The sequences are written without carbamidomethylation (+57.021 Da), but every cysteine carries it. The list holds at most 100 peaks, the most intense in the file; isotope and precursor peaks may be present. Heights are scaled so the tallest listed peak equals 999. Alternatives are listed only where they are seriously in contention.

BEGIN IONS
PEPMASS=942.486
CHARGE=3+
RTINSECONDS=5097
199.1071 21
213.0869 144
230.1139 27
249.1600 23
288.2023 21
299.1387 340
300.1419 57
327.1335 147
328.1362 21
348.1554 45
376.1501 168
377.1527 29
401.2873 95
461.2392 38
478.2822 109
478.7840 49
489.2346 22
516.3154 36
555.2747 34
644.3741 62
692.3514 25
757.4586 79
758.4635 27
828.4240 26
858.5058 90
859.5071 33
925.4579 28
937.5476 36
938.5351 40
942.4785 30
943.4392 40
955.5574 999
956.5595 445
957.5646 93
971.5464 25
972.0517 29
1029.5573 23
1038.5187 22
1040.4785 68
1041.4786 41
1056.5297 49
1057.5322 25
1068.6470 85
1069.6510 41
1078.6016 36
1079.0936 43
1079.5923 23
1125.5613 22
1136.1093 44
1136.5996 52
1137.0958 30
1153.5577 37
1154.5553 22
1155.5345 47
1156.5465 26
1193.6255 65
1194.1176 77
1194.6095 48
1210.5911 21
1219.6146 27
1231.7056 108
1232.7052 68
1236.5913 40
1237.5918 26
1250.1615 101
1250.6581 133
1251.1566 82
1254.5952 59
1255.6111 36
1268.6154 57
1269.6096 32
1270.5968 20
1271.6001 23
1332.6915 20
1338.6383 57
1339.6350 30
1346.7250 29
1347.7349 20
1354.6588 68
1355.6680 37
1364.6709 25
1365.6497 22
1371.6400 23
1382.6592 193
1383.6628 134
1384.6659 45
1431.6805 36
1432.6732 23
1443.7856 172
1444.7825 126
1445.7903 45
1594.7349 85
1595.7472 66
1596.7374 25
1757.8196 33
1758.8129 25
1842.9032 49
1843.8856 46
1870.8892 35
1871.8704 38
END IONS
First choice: YYLDDVDRITQPDYLPTLQDILR
Certainty: firm
Mods: none; Theoretical neutral mass: 2824.4283 Da; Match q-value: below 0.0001; From protein: Guanine nucleotide-binding protein subunit alpha (DPMN_029483, A0A9D4LWJ1); Organism: Dreissena polymorpha; Order not fixed by the main ion series: V6-D7, L22-R23
Annotation: 199.1071 [internal-PT], 213.0869 [internal-PD], 230.1139 [internal-TQ], 288.2023 [y_2], 299.1387 [a_2], 300.1419 [a_2 isotope], 327.1335 [b_2], 328.1362 [b_2 isotope], 376.1501 [internal-PDY], 377.1527 [internal-PDY isotope], 401.2873 [y_3], 478.2822 [y_8^2+], 478.7840 [y_8^2+ isotope], 489.2346 [internal-PDYL], 516.3154 [y_4], 555.2747 [internal-PTLQD], 644.3741 [y_5], 757.4586 [y_6], 758.4635 [y_6 isotope], 828.4240 [y_14-17^2+], 858.5058 [y_7], 859.5071 [y_7 isotope], 937.5476 [y_8-18], 938.5351 [y_8-17], 942.4785 [parent^3+], 955.5574 [y_8], 956.5595 [y_8 isotope], 957.5646 [y_8 2nd isotope], 971.5464 [y_16^2+], 972.0517 [y_16^2+ isotope], 1040.4785 [b_8], 1041.4786 [b_8 isotope], 1068.6470 [y_9], 1069.6510 [y_9 isotope], 1078.6016 [y_18^2+], 1079.0936 [y_18^2+ isotope], 1079.5923 [y_18^2+ 2nd isotope], 1125.5613 [a_9], 1136.1093 [y_19^2+], 1153.5577 [b_9], 1154.5553 [b_9 isotope], 1193.6255 [y_20^2+], 1194.1176 [y_20^2+ isotope], 1194.6095 [y_20^2+ 2nd isotope], 1231.7056 [y_10], 1232.7052 [y_10 isotope], 1236.5913 [b_10-18], 1237.5918 [b_10-18 isotope], 1250.1615 [y_21^2+], 1250.6581 [y_21^2+ isotope], 1251.1566 [y_21^2+ 2nd isotope], 1254.5952 [b_10], 1346.7250 [y_11], 1347.7349 [y_11 isotope], 1354.6588 [a_11], 1355.6680 [a_11 isotope], 1364.6709 [b_11-18], 1365.6497 [b_11-17], 1382.6592 [b_11], 1383.6628 [b_11 isotope], 1384.6659 [b_11 2nd isotope], 1443.7856 [y_12], 1444.7825 [y_12 isotope], 1445.7903 [y_12 2nd isotope], 1594.7349 [b_13], 1595.7472 [b_13 isotope], 1596.7374 [b_13 2nd isotope], 1757.8196 [b_14], 1758.8129 [b_14 isotope], 1842.9032 [a_15], 1870.8892 [b_15]

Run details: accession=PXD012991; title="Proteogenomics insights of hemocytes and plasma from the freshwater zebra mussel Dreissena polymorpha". organism=Dreissena polymorpha. Protein cleavage by trypsin. The instrument was Q Exactive.